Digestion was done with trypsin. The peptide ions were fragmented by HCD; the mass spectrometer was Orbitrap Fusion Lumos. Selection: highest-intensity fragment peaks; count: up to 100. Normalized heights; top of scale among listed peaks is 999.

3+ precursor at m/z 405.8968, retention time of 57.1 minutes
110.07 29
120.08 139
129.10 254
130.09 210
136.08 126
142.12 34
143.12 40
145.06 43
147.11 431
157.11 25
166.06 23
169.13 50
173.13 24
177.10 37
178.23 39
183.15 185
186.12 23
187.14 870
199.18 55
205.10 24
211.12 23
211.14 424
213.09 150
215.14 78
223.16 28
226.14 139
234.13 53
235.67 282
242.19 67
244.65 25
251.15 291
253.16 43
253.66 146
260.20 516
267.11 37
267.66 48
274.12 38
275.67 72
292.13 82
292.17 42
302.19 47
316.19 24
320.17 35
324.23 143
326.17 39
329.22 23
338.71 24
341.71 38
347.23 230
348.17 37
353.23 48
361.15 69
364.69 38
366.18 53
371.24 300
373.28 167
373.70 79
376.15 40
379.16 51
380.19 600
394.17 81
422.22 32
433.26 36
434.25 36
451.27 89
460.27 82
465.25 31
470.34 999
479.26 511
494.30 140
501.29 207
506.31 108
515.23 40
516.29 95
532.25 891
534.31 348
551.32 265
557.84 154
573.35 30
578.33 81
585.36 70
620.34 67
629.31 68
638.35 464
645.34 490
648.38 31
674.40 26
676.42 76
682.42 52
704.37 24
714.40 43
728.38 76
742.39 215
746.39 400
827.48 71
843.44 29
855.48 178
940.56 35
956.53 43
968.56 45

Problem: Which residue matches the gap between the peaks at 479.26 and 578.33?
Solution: The gap equals 99.07 and corresponds to valine (V), which has a residue mass of 99.07.

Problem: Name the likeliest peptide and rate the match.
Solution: LHEVVSGFSLK (confidence 99%)

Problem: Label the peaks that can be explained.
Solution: 380.19 = b3, 260.20 = y2, 479.26 = b4, 638.35 = y6, 147.11 = y1, 251.15 = b2, 551.32 = y5, 129.10 = y1-18, 347.23 = y3, 130.09 = y1-17, 494.30 = y4, 120.08 = F immonium, 451.27 = a4, 292.13 = int(SGF), 578.33 = b5, 620.34 = y6-18, 242.19 = y2-18, 366.18 = int(HEV), 379.16 = int(SGFS), 274.12 = int(SGF-18), 348.17 = int(HEV-18), 465.25 = int(HEVV), 110.07 = H immonium, 223.16 = a2, 329.22 = y3-18

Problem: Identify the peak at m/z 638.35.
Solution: The ion y6 accounts for m/z 638.35: the last 6 residues (SGFSLK), charge 1+.